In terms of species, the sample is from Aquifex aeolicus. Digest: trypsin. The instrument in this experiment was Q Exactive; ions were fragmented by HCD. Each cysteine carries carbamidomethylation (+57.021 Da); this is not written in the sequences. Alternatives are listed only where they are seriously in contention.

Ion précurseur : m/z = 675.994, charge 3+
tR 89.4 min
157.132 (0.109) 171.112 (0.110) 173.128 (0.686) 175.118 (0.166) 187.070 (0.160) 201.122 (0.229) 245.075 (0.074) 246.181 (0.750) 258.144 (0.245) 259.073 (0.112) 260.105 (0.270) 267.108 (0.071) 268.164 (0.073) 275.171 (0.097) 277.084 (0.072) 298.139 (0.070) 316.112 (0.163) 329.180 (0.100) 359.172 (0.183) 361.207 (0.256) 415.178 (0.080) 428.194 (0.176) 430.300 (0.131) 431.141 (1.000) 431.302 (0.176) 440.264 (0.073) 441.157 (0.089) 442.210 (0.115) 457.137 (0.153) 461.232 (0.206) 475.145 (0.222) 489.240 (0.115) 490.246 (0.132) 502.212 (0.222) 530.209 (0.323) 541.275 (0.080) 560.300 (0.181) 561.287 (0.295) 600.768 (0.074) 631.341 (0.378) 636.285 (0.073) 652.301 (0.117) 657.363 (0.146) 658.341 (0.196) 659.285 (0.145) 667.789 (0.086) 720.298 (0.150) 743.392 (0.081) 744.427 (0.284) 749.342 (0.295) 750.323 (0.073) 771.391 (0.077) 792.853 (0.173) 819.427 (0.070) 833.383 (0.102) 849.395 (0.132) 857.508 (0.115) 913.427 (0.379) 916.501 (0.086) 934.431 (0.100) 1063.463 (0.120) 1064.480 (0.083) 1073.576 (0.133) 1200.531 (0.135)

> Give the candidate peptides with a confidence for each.
1) SLGALSPEAHETIAEACNR	99%

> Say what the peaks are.
173.128 a2
175.118 y1
201.122 b2
258.144 b3
298.139 int. PEA
329.180 b4
502.212 y4-H2O
600.768 y10^2+
636.285 y11^2+
720.298 y6
749.342 y13^2+
792.853 y14^2+
833.383 y7
849.395 y15^2+
913.427 y17^2+
934.431 y8
1063.463 y9
1200.531 y10

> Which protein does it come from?
Glutamate synthase [NADPH] large chain (gltB, O67512), residues 879 to 897.

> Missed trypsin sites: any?
No missed cleavages.

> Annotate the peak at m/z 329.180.
You are looking at b4 at m/z 329.180, which corresponds to the first 4 residues (SLGA), charge 1+.